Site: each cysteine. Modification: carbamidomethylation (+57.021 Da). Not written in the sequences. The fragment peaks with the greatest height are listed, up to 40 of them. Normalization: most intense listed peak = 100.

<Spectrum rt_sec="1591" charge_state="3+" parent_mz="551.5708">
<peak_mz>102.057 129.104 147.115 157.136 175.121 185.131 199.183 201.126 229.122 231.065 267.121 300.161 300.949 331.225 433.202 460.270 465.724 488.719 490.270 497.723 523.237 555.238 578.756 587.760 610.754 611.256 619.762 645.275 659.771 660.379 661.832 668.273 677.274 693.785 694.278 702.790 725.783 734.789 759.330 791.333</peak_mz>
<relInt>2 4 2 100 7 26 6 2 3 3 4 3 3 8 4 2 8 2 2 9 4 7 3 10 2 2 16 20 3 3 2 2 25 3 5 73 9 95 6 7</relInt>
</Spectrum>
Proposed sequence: ALDDEDEM[+15.9949]EEERR
Confidence: firm
Other possibilities: none found
Theoretical neutral mass: 1651.6632 Da | Bond coverage: 10 of 12 | From protein: ATP-dependent DNA helicase (pcrA, A0A2X0S2N2) | Location: 588-600 | Protein's organism: Brochothrix thermosphacta | Order not shown by the fragments: M8-E10
Peak labels:
102.057: imm(E)
157.136: a2
175.121: y1
185.131: b2
201.126: int(LD-CO)
229.122: int(LD)
231.065: int(DD)
300.161: b3
331.225: y2
433.202: y6^2
460.270: y3
465.724: y7-CH4SO^2
488.719: y7-H2O^2
497.723: y7^2
523.237: y8-CH4SO^2
555.238: y8^2
587.760: y9-CH4SO^2
610.754: y9-H2O^2
611.256: y9-H2O^2+i
619.762: y9^2
645.275: y10-CH4SO^2
668.273: y10-H2O^2
677.274: y10^2
702.790: y11-CH4SO^2
725.783: y11-H2O^2
734.789: y11^2
759.330: y12-CH4SO^2
791.333: y12^2

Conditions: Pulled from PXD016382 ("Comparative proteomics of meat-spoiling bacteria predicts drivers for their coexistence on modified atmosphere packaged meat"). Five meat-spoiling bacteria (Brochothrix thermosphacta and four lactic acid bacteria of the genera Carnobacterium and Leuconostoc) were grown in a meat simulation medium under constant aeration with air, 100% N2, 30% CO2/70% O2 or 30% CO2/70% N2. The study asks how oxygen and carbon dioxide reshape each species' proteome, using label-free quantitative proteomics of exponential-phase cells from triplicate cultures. Proteins were digested with trypsin. Run on Q Exactive HF-X, fragmented with HCD.